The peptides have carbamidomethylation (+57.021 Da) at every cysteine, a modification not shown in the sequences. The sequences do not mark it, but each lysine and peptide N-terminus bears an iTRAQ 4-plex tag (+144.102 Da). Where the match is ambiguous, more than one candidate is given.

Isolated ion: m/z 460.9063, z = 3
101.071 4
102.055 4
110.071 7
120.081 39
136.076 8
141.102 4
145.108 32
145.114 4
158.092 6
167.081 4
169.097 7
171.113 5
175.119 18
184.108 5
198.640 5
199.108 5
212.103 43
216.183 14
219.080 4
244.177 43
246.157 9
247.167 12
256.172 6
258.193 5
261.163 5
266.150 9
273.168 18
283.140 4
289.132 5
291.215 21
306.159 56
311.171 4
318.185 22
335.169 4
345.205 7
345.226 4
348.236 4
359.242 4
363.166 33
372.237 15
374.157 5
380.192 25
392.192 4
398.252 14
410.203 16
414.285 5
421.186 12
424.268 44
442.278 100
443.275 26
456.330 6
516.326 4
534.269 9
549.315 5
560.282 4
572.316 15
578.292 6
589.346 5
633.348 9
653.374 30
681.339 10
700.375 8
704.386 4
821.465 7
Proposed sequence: QVAEQFLN(deam)MR (confidence 99%)
Modifications: deamidation on N8 | Theoretical neutral mass: 1379.6989 Da | Share of listed intensity explained: 31% | Bonds covered: 9 of 9 | Organism: Mus musculus | Precursor neutral mass: 1379.697 Da
Fragment ions: immonium Q 101.071 | immonium E 102.055 | immonium F 120.081 | whole tag 145.108 | y1-17 158.092 | y1 175.119 | b1 273.168 | y2-17 289.132 | y2 306.159 | b2 372.237 | y3 421.186 | b3 443.275 | y4 534.269 | b4 572.316 | y5 681.339 | b5 700.375

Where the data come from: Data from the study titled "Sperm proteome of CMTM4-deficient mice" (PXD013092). The material is from Mus musculus. Recorded for this sample: material: sperm; itraq mix: Cmtm4 knockout and wild type. Peptides were produced with trypsin as the protease. These spectra were measured on Q Exactive.